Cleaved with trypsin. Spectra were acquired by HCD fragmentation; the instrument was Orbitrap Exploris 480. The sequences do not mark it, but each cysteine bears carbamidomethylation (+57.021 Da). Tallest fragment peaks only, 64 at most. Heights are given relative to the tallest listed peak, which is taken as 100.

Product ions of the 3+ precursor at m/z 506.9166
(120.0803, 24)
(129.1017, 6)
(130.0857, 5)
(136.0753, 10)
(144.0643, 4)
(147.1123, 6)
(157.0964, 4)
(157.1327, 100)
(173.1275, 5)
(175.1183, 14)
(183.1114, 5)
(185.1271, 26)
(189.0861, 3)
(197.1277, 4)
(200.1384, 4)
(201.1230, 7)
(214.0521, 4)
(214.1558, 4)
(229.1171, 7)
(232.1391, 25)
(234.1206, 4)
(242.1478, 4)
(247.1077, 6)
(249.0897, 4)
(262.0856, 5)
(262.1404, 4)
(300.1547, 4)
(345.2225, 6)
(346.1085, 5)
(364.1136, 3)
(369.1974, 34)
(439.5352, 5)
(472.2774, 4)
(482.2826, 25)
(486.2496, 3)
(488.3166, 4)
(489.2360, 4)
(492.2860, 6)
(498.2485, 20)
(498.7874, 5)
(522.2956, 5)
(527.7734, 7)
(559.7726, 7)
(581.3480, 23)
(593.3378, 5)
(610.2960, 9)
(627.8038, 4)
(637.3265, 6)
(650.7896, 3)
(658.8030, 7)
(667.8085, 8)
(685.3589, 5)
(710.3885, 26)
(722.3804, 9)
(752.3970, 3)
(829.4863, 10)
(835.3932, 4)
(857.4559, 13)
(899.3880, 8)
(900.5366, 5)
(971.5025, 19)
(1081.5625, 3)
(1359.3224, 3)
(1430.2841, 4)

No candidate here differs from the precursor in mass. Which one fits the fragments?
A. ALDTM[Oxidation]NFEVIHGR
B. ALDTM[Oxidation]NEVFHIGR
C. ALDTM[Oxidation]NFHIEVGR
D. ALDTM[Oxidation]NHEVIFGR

ALDTM[Oxidation]NFEVIHGR, labeled A. Totals of matched b and y ions: 14 for A, 12 for B, 11 for C and 11 for D.

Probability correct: 0.99
Peak assignments:
immonium F 120.0803
a(2) 157.1327
y(1) 175.1183
b(2) 185.1271
internal LD-CO 201.1230
internal LD 229.1171
y(2) 232.1391
internal TM[Oxidation] 249.0897
internal M[Oxidation]N 262.0856
b(3) 300.1547
internal DTM[Oxidation] 364.1136
y(3) 369.1974
y(4) 482.2826
y(8) 2+ 486.2496
y(9)-CH4SO 2+ 527.7734
y(9) 2+ 559.7726
y(5) 581.3480
y(10) 2+ 610.2960
y(11)-H2O 2+ 658.8030
y(11) 2+ 667.8085
y(6) 710.3885
y(7) 857.4559
y(8) 971.5025